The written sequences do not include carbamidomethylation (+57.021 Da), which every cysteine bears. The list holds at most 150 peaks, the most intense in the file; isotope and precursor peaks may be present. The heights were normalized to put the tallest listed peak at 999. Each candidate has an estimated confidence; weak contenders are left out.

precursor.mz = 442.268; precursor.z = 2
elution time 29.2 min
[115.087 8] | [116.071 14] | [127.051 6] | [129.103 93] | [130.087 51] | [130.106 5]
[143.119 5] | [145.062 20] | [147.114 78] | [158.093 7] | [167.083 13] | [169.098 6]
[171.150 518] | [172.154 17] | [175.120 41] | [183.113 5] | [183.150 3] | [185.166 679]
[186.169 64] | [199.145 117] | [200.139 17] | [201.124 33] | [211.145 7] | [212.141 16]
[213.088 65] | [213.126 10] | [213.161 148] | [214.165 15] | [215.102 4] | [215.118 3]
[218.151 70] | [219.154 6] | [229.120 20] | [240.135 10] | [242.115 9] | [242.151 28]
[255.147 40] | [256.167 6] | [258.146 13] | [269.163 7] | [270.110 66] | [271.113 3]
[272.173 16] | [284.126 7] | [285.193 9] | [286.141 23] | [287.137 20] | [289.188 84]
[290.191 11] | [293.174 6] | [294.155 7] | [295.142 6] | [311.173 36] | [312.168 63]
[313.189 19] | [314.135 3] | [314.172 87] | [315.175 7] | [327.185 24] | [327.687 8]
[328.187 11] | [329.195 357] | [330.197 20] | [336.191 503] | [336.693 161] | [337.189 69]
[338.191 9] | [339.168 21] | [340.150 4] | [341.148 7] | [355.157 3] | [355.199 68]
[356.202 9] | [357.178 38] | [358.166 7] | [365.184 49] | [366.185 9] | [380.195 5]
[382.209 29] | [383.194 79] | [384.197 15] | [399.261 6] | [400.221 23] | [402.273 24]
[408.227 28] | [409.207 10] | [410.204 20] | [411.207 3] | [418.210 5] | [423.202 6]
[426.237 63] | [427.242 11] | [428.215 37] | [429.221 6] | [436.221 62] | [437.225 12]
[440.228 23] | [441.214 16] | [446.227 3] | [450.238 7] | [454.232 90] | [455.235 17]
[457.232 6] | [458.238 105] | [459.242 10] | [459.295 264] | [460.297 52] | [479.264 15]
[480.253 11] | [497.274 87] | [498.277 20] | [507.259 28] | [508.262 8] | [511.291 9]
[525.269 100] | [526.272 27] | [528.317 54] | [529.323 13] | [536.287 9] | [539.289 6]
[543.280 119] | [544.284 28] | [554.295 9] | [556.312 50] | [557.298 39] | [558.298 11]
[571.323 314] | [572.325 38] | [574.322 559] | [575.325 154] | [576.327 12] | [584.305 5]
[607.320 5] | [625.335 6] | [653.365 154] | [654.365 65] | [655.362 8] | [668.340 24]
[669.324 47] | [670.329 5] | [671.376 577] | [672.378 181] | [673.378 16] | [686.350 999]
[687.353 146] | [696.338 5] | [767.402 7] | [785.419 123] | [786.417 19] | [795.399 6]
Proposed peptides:
#1 VLPN[Deamidated]GLAAK (99%)
Modifications: deamidation on N4
Monoisotopic mass: 882.5175 Da
Matched intensity: 48%
Bonds covered: 7 of 8
Taxon: Homo sapiens
Precursor neutral mass: 882.521 Da
Order taken from the database: V1-L2
Peaks accounted for: [(129.103, "y1-H2O"), (130.087, "y1-NH3"), (130.106, "y1-H2O M+1"), (147.114, "y1"), (185.166, "a2"), (186.169, "a2 M+1"), (200.139, "y2-H2O"), (201.124, "y2-NH3"), (213.161, "b2"), (214.165, "b2 M+1"), (218.151, "y2"), (219.154, "y2 M+1"), (242.151, "internal-GLA"), (256.167, "internal-LAA"), (270.110, "internal-PN[Deamidated]G"), (271.113, "internal-PN[Deamidated]G M+1"), (286.141, "internal-N[Deamidated]GL"), (289.188, "y3"), (290.191, "y3 M+1"), (313.189, "internal-GLAA"), (336.191, "y7²⁺"), (336.693, "y7²⁺ M+1"), (357.178, "internal-N[Deamidated]GLA"), (383.194, "internal-LPN[Deamidated]G"), (384.197, "internal-LPN[Deamidated]G M+1"), (402.273, "y4"), (454.232, "internal-PN[Deamidated]GLA"), (455.235, "internal-PN[Deamidated]GLA M+1"), (459.295, "y5"), (460.297, "y5 M+1"), (525.269, "internal-PN[Deamidated]GLAA"), (526.272, "internal-PN[Deamidated]GLAA M+1"), (557.298, "y6-NH3"), (558.298, "y6-NH3 M+1"), (574.322, "y6"), (575.325, "y6 M+1"), (576.327, "y6 M+2"), (671.376, "y7"), (672.378, "y7 M+1"), (673.378, "y7 M+2")]

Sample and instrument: The sample analysed here came from Homo sapiens. Proteolysis was carried out with trypsin. The method of fragmentation was HCD.